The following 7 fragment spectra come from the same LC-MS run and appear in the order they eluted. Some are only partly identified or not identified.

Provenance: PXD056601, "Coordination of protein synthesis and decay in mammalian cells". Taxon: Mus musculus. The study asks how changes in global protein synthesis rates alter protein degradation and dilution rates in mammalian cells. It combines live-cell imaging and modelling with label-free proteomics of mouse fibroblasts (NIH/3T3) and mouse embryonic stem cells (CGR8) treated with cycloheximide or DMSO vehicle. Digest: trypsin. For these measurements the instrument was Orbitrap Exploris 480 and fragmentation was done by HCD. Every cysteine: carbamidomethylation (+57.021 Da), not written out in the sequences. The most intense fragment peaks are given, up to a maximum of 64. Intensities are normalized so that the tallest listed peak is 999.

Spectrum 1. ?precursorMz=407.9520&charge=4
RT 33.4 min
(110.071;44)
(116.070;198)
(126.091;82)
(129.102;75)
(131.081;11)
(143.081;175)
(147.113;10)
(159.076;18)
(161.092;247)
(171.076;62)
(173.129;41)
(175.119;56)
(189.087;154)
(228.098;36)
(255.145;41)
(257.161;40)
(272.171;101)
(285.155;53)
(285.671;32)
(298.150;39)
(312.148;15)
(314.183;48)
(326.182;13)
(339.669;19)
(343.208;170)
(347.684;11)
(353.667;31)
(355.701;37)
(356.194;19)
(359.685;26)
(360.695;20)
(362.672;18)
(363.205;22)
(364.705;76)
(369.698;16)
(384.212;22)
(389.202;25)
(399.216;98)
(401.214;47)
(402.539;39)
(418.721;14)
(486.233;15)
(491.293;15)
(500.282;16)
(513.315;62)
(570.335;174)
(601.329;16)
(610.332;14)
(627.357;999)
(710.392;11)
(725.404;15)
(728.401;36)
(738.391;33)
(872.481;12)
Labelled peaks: 110.07 is immonium H | 173.13 is a2 | 175.12 is y1 | 363.21 is y6(2+) | 418.72 is y7-H2O(2+) | 491.29 is y4 | 610.33 is y5-H2O | 725.40 is y6
Plausible peptides:
  SLKTDDDEPHTSKR, probability 60%

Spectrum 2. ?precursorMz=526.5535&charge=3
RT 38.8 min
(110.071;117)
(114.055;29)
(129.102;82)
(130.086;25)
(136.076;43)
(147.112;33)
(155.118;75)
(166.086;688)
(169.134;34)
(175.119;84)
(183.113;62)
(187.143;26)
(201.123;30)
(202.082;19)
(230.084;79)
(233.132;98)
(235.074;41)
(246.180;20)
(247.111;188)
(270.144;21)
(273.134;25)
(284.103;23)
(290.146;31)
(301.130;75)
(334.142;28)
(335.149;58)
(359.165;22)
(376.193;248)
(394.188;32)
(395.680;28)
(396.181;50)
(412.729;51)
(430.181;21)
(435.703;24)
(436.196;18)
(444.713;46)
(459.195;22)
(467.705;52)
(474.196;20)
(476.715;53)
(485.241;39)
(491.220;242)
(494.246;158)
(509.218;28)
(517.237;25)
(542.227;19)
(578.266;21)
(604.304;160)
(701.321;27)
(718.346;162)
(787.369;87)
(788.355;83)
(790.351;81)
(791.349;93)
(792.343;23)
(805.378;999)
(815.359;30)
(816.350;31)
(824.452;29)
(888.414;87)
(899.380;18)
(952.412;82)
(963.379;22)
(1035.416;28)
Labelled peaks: 110.07 is immonium H | 114.06 is b1 | 136.08 is immonium Y | 175.12 is y1 | 290.15 is y2 | 542.23 is y4 | 1035.42 is y8
Plausible peptides:
  (+42.01)-ADEGKSYNEHDDR, probability 90%
Probably co-isolated: VM(+15.99)SNLDSNR (2+, m/z 526.24): 247.11 is b2 | 334.14 is b3 | 376.19 is y3 | 491.22 is y4 | 604.30 is y5 | 718.35 is y6 | 805.38 is y7 | 952.41 is y8

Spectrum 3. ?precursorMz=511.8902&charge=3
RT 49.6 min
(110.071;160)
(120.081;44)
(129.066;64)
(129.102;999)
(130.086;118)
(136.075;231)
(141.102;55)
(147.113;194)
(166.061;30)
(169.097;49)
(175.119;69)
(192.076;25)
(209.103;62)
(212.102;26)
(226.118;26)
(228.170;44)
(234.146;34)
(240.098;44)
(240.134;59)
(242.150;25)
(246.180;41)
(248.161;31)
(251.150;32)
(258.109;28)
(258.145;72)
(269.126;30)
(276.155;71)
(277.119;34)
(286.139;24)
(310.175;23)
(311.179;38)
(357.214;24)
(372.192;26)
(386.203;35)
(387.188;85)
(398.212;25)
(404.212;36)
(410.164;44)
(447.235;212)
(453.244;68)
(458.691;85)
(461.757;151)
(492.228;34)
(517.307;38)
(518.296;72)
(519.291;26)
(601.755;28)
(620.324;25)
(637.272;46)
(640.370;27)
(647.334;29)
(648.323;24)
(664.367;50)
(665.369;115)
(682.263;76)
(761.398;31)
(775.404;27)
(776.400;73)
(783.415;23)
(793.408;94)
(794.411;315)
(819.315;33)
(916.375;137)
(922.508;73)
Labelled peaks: 110.07 is immonium H | 136.08 is immonium Y | 175.12 is y1 | 410.16 is y6(2+) | 458.69 is y7(2+) | 601.76 is y11(2+) | 637.27 is y12(2+) | 682.26 is y5 | 819.32 is y6 | 916.38 is y7
Plausible peptides:
  YPAGASAPHCEMSR, probability 90%
Probably co-isolated: VKEFLQEK (2+, m/z 510.79): 147.11 is y1 | 228.17 is b2 | 276.16 is y2 | 357.21 is b3 | 404.21 is y3 | 664.37 is y5 | 793.41 is y6

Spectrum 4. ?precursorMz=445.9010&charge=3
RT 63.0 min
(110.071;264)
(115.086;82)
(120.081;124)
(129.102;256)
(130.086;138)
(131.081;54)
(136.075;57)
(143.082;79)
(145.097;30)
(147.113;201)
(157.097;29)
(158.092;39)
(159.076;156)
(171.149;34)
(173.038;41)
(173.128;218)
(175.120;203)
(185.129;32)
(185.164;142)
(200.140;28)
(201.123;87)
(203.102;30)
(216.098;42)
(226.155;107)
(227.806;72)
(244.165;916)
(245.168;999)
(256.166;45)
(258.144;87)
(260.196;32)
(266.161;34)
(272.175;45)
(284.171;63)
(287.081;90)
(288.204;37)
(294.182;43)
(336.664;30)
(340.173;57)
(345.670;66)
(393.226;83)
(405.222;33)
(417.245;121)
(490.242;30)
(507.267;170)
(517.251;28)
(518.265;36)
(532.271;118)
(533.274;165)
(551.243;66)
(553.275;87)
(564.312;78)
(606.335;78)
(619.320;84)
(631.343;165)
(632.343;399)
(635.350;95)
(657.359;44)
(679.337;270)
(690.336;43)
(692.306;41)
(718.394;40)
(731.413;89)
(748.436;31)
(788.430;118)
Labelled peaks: 110.07 is immonium H | 120.08 is immonium F | 129.10 is y1-H2O | 130.09 is y1-NH3 | 147.11 is y1 | 203.10 is b2 | 266.16 is y2-H2O | 284.17 is y2 | 518.27 is y4 | 619.32 is y5 | 718.39 is y6
Plausible peptides:
  TTNTSLVTSFHK, probability 90%

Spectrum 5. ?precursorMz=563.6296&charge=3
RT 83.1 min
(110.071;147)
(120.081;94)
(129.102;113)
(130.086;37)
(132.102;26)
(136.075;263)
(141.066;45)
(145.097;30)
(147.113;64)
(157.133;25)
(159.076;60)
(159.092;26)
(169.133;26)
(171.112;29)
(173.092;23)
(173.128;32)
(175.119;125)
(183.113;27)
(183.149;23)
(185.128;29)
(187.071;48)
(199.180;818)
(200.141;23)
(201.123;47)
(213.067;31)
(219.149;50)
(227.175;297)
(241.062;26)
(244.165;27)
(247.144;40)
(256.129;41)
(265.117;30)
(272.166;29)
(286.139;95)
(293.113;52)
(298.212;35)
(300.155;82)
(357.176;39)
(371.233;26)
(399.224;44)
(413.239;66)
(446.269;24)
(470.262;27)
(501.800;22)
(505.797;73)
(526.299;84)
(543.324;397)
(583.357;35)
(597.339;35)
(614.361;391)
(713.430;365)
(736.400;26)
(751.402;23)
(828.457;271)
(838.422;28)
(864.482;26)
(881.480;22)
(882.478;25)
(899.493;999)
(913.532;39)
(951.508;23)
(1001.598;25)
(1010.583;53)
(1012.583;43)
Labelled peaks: 129.10 is y1-H2O | 130.09 is y1-NH3 | 136.08 is immonium Y | 147.11 is y1 | 159.08 is a2 | 187.07 is b2 | 505.80 is y9(2+) | 597.34 is y11-NH3(2+) | 913.53 is y8 | 1010.58 is y9
Plausible peptides:
  GEYEVTPPKLEGELK, probability 90%
Probably co-isolated: LIADVAPSAIR (2+, m/z 563.33): 175.12 is y1 | 227.18 is b2 | 298.21 is b3 | 413.24 is b4 | 446.27 is y4 | 543.32 is y5 | 614.36 is y6 | 713.43 is y7 | 828.46 is y8 | 899.49 is y9 | 1012.58 is y10

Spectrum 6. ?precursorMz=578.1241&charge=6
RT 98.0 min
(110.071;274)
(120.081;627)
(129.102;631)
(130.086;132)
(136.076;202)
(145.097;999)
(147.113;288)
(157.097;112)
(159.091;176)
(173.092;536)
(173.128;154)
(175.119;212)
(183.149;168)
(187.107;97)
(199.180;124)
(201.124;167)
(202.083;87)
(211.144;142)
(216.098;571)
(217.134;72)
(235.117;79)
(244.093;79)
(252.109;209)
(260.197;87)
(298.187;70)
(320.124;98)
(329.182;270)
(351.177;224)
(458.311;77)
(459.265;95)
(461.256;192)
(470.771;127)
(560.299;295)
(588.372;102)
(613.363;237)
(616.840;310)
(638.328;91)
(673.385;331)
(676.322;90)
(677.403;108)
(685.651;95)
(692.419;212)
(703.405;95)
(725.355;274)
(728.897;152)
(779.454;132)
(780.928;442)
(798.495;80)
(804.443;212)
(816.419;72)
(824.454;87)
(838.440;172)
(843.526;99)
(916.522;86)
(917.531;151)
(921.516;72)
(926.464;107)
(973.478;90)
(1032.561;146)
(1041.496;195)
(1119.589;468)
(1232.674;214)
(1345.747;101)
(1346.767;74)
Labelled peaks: 110.07 is immonium H | 159.09 is immonium W | 175.12 is y1 | 252.11 is b2 | 298.19 is y5(2+) | 351.18 is b3 | 458.31 is y4 | 613.36 is y11(2+) | 677.40 is y12(2+) | 692.42 is y6 | 779.45 is y7 | 916.52 is y8
Plausible peptides:
  NHVMEGDWDKAENDLNELKPLVHSPHAIVR, probability 90%
Probably co-isolated: TASQLLSDLTDKEALK (3+, m/z 578.31): 147.11 is y1 | 173.09 is b2 | 260.20 is y2 | 588.37 is y5 | 804.44 is y7 | 917.53 is y8 | 1032.56 is y9 | 1119.59 is y10 | 1232.67 is y11 | 1345.75 is y12

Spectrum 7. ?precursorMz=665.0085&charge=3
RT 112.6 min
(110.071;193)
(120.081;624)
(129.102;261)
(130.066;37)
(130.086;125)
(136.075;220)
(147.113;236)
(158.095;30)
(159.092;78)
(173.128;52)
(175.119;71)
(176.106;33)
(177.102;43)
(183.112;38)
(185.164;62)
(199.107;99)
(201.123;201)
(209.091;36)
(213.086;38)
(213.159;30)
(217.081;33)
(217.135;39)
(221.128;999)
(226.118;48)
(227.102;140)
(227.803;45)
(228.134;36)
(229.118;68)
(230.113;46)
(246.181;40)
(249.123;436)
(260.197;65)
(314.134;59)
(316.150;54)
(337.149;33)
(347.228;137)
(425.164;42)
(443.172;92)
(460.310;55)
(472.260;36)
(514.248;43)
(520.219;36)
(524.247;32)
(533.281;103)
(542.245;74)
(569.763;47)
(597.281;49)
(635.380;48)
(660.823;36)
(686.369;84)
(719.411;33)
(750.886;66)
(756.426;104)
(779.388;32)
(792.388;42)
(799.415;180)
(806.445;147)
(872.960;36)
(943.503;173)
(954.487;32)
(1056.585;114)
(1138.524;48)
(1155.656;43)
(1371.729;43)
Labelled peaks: 110.07 is immonium H | 120.08 is immonium F | 129.10 is y1-H2O | 130.09 is y1-NH3 | 147.11 is y1 | 173.13 is int. IS-CO | 183.11 is int. IS-H2O | 185.16 is int. VL-CO | 199.11 is int. PE-CO | 201.12 is int. IS | 209.09 is int. PE-H2O | 213.16 is int. VL | 217.08 is int. ES | 221.13 is a2 | 227.10 is int. PE | 229.12 is int. EV | 249.12 is b2 | 260.20 is y2 | 314.13 is int. PES | 316.15 is int. SEV | 347.23 is y3 | 460.31 is y4 | 472.26 is y8(2+) | 533.28 is y14(3+) | 542.25 is int. PESEV | 686.37 is y12(2+) | 719.41 is y6 | 750.89 is y13(2+) | 799.42 is y14(2+) | 806.45 is y7 | 943.50 is y8 | 1056.59 is y9 | 1155.66 is y10 | 1371.73 is y12
Plausible peptides:
  TFFPESEVLHSCVISLK, probability 99%